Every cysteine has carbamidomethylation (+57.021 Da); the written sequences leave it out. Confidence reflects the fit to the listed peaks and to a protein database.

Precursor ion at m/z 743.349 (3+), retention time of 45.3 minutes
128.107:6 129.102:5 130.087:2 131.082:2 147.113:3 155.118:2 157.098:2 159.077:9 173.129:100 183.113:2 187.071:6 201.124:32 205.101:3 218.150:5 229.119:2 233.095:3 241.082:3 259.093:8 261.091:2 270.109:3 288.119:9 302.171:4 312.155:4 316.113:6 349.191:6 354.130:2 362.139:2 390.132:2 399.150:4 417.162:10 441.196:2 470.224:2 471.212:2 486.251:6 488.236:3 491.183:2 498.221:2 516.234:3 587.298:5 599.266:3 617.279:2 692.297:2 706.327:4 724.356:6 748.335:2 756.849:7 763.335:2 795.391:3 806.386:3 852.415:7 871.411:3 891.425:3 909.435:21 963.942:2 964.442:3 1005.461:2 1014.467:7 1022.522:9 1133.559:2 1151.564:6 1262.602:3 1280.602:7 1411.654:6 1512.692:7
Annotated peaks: {"129.102": "y1-H2O", "130.087": "y1-NH3", "131.082": "internal TG-CO", "147.113": "y1", "159.077": "internal TG", "173.129": "a2", "183.113": "b2-H2O", "187.071": "internal GE", "201.124": "b2", "205.101": "internal TM-CO", "218.150": "y2", "229.119": "internal EV", "233.095": "internal TM", "241.082": "internal EE-H2O", "259.093": "internal EE", "261.091": "internal ME", "270.109": "internal TGE-H2O", "288.119": "internal TGE", "302.171": "b3", "316.113": "internal GEE", "349.191": "y3", "362.139": "internal TME", "390.132": "internal MEE", "417.162": "internal TGEE", "441.196": "internal THMA", "470.224": "b5-H2O", "486.251": "y4", "488.236": "b5", "491.183": "internal TMEE", "587.298": "y5", "599.266": "b6-H2O", "617.279": "b6", "706.327": "y13(2+)", "724.356": "y6", "748.335": "y14-NH3(2+)", "756.849": "y14(2+)", "795.391": "y7", "806.386": "y15(2+)", "852.415": "y8", "891.425": "y9-H2O", "909.435": "y9", "963.942": "y18(2+)", "964.442": "y18(2+) M+1", "1014.467": "y19(2+)", "1022.522": "y10", "1133.559": "y11-H2O", "1151.564": "y11", "1262.602": "y12-H2O", "1280.602": "y12", "1411.654": "y13", "1512.692": "y14"}
Hits:
* TVTGEEVTMEELGGAHTHMAK (prob. 99%)
Modified residues: none | Elemental formula: C92H150N26O34S2 | Calculated mass: 2227.0249 Da | Intensity explained: 91% | Protein match: Biotin-dependent acetyl-/propionyl-coenzyme A carboxylase beta5 subunit (accD5, P9WQH7) | Position in protein: 224-244 | Stretches of unproven order: T1-V2, G4-E5

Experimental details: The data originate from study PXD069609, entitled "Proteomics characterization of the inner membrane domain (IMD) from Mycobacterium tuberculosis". This one is from Mycobacterium tuberculosis TBR27. Recorded for this sample: material: inner membrane domain fraction; medium: Middlebrook 7H9 with OADC. Enzyme: trypsin. Measured on Q Exactive.